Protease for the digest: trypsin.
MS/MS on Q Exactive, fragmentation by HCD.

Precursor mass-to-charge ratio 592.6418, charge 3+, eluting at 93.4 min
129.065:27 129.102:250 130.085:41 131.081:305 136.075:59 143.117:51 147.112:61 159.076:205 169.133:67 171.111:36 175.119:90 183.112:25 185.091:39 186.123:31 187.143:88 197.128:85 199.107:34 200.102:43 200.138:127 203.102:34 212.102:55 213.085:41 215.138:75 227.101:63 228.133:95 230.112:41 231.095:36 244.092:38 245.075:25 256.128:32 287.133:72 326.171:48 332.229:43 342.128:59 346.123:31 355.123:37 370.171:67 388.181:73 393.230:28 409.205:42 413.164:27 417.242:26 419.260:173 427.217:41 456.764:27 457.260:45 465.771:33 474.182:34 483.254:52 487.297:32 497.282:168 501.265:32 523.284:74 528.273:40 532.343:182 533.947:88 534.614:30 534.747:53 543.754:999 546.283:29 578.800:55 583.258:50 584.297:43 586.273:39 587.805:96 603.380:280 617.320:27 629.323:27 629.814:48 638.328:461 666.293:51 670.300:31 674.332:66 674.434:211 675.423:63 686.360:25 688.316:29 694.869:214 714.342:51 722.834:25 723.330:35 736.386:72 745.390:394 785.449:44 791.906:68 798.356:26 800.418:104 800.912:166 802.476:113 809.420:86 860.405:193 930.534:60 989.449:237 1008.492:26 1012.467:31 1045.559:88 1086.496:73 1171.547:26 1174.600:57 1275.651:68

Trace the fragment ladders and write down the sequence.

For precursor m/z 592.6418 and charge 3+: neutral mass 1774.904 Da.

y series | from C-terminus | start H2O + H+ (19.018):
y1 147.112: +128.094 = K
y2 332.229: +185.117 = K(+57.02)
y3 419.260: +87.031 = S
y4 532.343: +113.083 = L/I
y5 603.380: +71.037 = A
y7 802.476: +199.096 = a gap that could be A + Q
y8 930.534: +128.058 = Q
y9 1045.559: +115.025 = D
y10 1174.600: +129.041 = E
y11 1275.651: +101.051 = T
From the final y ion to the full peptide (MH+): 500.26 = residues left unassigned

b-ion ladder, read starting at the N-terminus, from a single proton (1.007):
b2 159.076: +158.069 = a gap that could be A + S, or G + T
b3 287.133: +128.057 = Q
b4 388.181: +101.048 = T
b5 501.265: +113.084 = L/I

Reading, N- to C-terminus: [158.069]QTLTEDQ[199.096]ALSK(cam)K (unresolved stretches are given as masses). L stands for leucine or isoleucine, which have the same mass.

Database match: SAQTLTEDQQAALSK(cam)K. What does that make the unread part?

158.069 = SA (calculated 158.069)
199.096 = QA (calculated 199.096)
The whole peptide comes to 1774.906 Da, against 1774.904 measured.

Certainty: fairly confident
Labelled peaks: 129.10: y(1)-H2O, 130.09: y(1)-NH3, 131.08: a(2), 147.11: y(1), 159.08: b(2), 187.14: internal-TL-CO, 197.13: internal-TL-H2O, 200.10: internal-AQ, 203.10: internal-TE-CO, 212.10: internal-QT-H2O, 213.09: internal-TE-H2O, 215.14: internal-TL, 230.11: internal-QT, 231.10: internal-TE, 244.09: internal-DQ, 245.08: internal-ED, 287.13: b(3), 332.23: y(2), 346.12: internal-TED, 370.17: b(4)-H2O, 388.18: b(4), 393.23: y(7)-NH3 2+, 419.26: y(3), 456.76: y(8)-H2O 2+, 457.26: y(8)-NH3 2+, 465.77: y(8) 2+, 474.18: internal-TEDQ, 483.25: b(5)-H2O, 501.27: b(5), 523.28: y(9) 2+, 532.34: y(4), 578.80: y(10)-H2O 2+, 584.30: b(6)-H2O, 587.81: y(10) 2+, 603.38: y(5), 629.32: y(11)-H2O 2+, 629.81: y(11)-NH3 2+, 638.33: y(11) 2+, 686.36: y(12)-NH3 2+, 694.87: y(12) 2+, 736.39: y(13)-H2O 2+, 745.39: y(13) 2+, 785.45: y(7)-NH3, 800.42: y(14)-H2O 2+, 800.91: y(14)-NH3 2+, 802.48: y(7), 809.42: y(14) 2+, 930.53: y(8), 1045.56: y(9), 1174.60: y(10), 1275.65: y(11)